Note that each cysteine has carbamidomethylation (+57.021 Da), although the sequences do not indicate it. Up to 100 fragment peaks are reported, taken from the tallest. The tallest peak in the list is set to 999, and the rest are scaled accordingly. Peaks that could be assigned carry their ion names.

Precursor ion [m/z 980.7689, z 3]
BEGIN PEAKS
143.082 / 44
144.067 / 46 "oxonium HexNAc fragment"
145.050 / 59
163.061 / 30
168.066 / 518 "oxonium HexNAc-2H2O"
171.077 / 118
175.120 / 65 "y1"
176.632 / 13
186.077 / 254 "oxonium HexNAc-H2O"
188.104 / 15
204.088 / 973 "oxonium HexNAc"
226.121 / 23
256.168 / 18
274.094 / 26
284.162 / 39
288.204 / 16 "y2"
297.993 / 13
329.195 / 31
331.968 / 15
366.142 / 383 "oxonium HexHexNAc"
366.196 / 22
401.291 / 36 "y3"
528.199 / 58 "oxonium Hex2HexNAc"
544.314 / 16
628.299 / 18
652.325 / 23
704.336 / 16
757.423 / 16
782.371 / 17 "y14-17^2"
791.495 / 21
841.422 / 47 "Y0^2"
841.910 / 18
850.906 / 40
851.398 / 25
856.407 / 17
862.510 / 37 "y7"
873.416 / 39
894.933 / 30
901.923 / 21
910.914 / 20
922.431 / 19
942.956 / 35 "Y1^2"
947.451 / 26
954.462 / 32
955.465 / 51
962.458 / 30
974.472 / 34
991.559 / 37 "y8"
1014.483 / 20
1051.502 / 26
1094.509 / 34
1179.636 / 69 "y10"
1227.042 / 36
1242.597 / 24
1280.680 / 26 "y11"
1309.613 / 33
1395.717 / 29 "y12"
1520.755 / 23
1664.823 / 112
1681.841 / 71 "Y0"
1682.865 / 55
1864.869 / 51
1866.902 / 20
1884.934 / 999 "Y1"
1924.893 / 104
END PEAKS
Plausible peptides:
#1 TAN(+1257.45)DTSTEAYNLLLR isolated at M+1 (fairly high, 90%)
Modified residues: an N-glycan of composition HexNAc3Hex4 on N3
Elemental formula: C119H195N23O62
Intensity explained: 71%
Protein's organism: Homo sapiens
Neutral mass: 2939.285 Da (M+1 peak)
Stretches of unproven order: T1-N3, S6-T7, A9-L12

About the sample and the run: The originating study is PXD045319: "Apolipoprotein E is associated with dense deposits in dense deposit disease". organism=Homo sapiens. Sample conditions: material: laser-microdissected glomeruli (FFPE kidney biopsy); clinical group: dense deposit disease. Protease: trypsin.